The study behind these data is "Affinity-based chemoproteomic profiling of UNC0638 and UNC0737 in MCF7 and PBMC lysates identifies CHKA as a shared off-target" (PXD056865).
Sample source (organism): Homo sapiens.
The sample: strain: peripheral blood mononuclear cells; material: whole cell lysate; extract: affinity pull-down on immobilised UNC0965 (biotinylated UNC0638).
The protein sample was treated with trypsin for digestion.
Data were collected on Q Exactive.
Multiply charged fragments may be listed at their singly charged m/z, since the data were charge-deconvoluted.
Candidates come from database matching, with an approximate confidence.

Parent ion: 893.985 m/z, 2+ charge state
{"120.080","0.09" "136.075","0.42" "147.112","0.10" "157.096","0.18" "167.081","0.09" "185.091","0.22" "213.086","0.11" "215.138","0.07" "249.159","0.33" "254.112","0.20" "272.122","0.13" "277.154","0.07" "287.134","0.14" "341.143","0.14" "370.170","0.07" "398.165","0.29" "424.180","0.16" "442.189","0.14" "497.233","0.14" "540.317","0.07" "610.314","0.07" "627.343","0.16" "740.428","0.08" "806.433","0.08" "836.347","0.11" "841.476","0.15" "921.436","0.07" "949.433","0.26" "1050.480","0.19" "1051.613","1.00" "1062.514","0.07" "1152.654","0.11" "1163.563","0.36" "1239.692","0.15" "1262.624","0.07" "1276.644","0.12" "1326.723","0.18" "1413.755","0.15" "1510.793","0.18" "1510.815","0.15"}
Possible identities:
1. YLPSSSTPLTLSFFVK, probability 99%
Modified residues: none
Theoretical neutral mass: 1785.9553 Da
Intensity explained: 61%
Protein match: Tandem C2 domains nuclear protein (TC2N, Q8N9U0)
Protein positions: 377-392
Species: Homo sapiens
Labelled peaks:
y1 147.112
y4 540.317
y5 627.343
y6 740.428
y7 841.476
y9 1051.613
y10 1152.654
y11 1239.692
y12 1326.723
y13 1413.755
y14 1510.815
b2 277.154
y5-NH3 610.314
a2 249.159
internal-PS-CO 157.096
internal-PS-H2O 167.081
internal-PS 185.091
internal-LT 215.138
internal-PSS-H2O 254.112
internal-PSS 272.122
immonium F 120.080
immonium Y 136.075